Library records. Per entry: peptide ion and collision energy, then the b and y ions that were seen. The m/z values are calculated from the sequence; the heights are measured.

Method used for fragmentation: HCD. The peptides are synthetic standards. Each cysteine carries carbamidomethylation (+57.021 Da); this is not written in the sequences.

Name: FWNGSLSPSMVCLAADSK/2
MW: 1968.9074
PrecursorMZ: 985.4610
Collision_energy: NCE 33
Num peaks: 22
147.113 9 y(1)
234.145 28 y(2)
334.155 42 b(2)
349.172 13 y(3)
420.209 20 y(4)
448.198 8 b(3)
491.246 34 y(5)
505.219 10 b(4)
589.781 5 y(11) 2+
592.251 4 b(5)
604.330 19 y(6)
764.361 41 y(7)
792.367 3 b(7)
863.429 22 y(8)
994.470 10 y(9)
1081.502 10 y(10)
1178.554 100 y(11)
1265.586 55 y(12)
1378.671 15 y(13)
1465.703 8 y(14)
1522.724 8 y(15)
1636.767 10 y(16)

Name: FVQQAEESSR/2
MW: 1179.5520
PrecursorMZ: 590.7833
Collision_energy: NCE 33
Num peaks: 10
175.119 28 y(1)
247.144 23 b(2)
349.183 27 y(3)
375.203 11 b(3)
478.226 27 y(4)
503.261 9 b(4)
607.268 40 y(5)
678.305 100 y(6)
806.364 86 y(7)
934.422 91 y(8)

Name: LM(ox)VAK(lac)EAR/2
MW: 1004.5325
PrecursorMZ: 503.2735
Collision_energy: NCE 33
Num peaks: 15
175.119 6 y(1)
246.156 14 y(2)
261.127 30 b(2)
288.161 1 y(4) 2+
323.680 1 y(5) 2+
360.195 6 b(3)
373.214 1 y(6) 2+
375.199 7 y(3)
431.232 1 b(4)
446.731 4 y(7) 2+
575.315 18 y(4)
631.348 1 b(5)
646.352 54 y(5)
745.420 100 y(6)
892.456 8 y(7)

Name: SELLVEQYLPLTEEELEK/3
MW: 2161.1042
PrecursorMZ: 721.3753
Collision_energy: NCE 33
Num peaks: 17
147.113 6 y(1)
217.082 35 b(2)
276.155 3 y(2)
330.166 30 b(3)
389.239 6 y(3)
443.250 16 b(4)
518.282 8 y(4)
542.318 12 b(5)
544.280 22 y(9) 2+
647.325 10 y(5)
671.361 7 b(6)
776.367 12 y(6)
799.420 9 b(7)
877.415 33 y(7)
990.499 11 y(8)
1087.552 100 y(9)
1200.636 5 y(10)

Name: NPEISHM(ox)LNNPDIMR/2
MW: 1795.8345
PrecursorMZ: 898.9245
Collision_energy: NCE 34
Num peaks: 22
175.119 78 y(1)
212.103 95 b(2)
306.159 20 y(2)
341.146 100 b(3)
419.243 84 y(3)
454.230 25 b(4)
541.262 18 b(5)
628.797 14 y(10) 2+
631.323 47 y(5)
672.313 7 y(11) 2+
678.321 9 b(6)
745.366 22 y(6)
793.377 9 y(13) 2+
825.356 8 b(7)
841.903 11 y(14) 2+
859.409 42 y(7)
972.493 89 y(8)
1119.529 24 y(9)
1256.587 18 y(10)
1343.620 34 y(11)
1456.703 8 y(12)
1585.746 8 y(13)

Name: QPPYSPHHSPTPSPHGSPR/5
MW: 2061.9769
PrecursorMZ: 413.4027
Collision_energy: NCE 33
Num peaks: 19
175.119 13 y(1)
272.172 8 y(2)
277.146 67 y(5) 2+
278.812 3 y(8) 3+
325.672 100 y(6) 2+
359.204 7 y(3)
369.188 23 y(7) 2+
416.225 90 y(4)
417.714 52 y(8) 2+
497.580 4 y(14) 3+
516.765 8 y(10) 2+
526.590 5 y(15) 3+
553.284 38 y(5)
560.281 9 y(11) 2+
650.337 68 y(6)
737.369 19 y(7)
834.422 41 y(8)
935.469 4 y(9)
1032.522 18 y(10)

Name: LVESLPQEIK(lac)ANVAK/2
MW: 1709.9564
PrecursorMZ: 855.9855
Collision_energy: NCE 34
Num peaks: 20
147.113 7 y(1)
213.160 42 b(2)
218.150 7 y(2)
317.218 2 y(3)
342.202 9 b(3)
429.234 13 b(4)
431.261 6 y(4)
502.298 13 y(5)
542.318 1 b(5)
585.330 17 y(10) 2+
641.872 3 y(11) 2+
685.388 1 y(12) 2+
702.414 14 y(6)
815.499 10 y(7)
944.541 12 y(8)
1072.600 5 y(9)
1169.652 100 y(10)
1282.737 4 y(11)
1369.769 10 y(12)
1498.811 4 y(13)

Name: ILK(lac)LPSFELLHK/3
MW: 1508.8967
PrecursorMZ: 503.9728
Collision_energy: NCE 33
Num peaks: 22
147.113 12 y(1)
227.175 14 b(2)
255.674 2 y(4) 2+
284.172 53 y(2)
319.218 1 b(5) 2+
320.195 1 y(5) 2+
393.729 5 y(6) 2+
397.256 20 y(3)
427.292 100 b(3)
485.771 33 y(8) 2+
510.340 24 y(4)
540.376 25 b(4)
542.313 5 y(9) 2+
637.428 2 b(5)
639.382 28 y(5)
724.460 2 b(6)
786.451 23 y(6)
871.529 3 b(7)
873.483 27 y(7)
970.536 99 y(8)
1000.571 2 b(8)
1083.620 17 y(9)

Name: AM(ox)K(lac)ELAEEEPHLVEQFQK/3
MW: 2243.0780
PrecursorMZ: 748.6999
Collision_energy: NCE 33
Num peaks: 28
147.113 38 y(1)
219.080 46 b(2)
275.171 18 y(2)
331.165 11 b(5) 2+
419.196 47 b(3)
422.240 23 y(3)
514.780 23 y(8) 2+
548.238 24 b(4)
550.298 17 y(4)
563.306 54 y(9) 2+
661.323 12 b(5)
679.341 44 y(5)
692.349 21 y(11) 2+
732.360 6 b(6)
756.870 21 y(12) 2+
778.409 51 y(6)
792.389 46 y(13) 2+
848.931 56 y(14) 2+
891.493 55 y(7)
913.452 18 y(15) 2+
1013.510 37 y(16) 2+
1028.552 19 y(8)
1125.605 100 y(9)
1254.648 13 y(10)
1383.690 18 y(11)
1512.733 11 y(12)
1583.770 14 y(13)
1696.854 12 y(14)

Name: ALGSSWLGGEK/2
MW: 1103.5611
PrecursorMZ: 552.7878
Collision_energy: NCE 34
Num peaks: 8
147.113 100 y(1)
185.128 13 b(2)
242.150 26 b(3)
276.155 11 y(2)
329.182 21 b(4)
333.177 39 y(3)
390.198 60 y(4)
776.394 8 y(7)

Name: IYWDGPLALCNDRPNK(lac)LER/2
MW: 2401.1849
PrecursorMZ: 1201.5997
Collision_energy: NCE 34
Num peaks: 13
175.119 100 y(1)
277.155 20 b(2)
304.162 9 y(2)
417.246 11 y(3)
578.261 8 b(4)
617.362 13 y(4)
732.335 7 b(6)
828.457 84 y(6)
845.419 5 b(7)
912.973 15 y(15) 2+
916.456 9 b(8)
984.559 71 y(7)
1099.585 5 y(8)